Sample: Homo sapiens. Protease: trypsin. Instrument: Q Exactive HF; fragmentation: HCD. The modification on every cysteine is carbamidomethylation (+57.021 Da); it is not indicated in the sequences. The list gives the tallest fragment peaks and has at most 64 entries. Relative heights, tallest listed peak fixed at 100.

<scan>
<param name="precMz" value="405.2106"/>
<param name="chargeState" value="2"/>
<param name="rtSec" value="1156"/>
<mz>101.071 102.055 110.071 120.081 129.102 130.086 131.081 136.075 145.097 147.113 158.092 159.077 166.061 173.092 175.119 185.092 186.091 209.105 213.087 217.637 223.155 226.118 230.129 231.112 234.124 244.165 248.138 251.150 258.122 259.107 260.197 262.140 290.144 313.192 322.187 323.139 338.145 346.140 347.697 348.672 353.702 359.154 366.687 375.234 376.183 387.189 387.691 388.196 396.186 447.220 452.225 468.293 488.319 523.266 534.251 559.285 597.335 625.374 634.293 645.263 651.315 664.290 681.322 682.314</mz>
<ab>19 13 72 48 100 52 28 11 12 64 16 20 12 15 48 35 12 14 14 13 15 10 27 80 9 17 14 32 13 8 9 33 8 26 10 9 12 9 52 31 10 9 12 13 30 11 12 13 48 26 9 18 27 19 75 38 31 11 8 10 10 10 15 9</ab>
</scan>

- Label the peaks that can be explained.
  - y1, 147.113
- y2, 260.197
- y4, 468.293
- y5, 597.335
- y6++, 347.697
- b2, 213.087
- y1-H2O, 129.102
- y1-NH3, 130.086
- a2, 185.092
- AHI internal, 322.187
- EAH internal, 338.145
- immonium E, 102.055
- immonium H, 110.071

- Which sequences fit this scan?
  DPEAHIK
P(correct): 0.99
Likely also present: QFSANDK, charge 2, m/z 405.19; its peaks: y2 262.140, y3 376.183, y4 447.220, y5 534.251, y6 681.322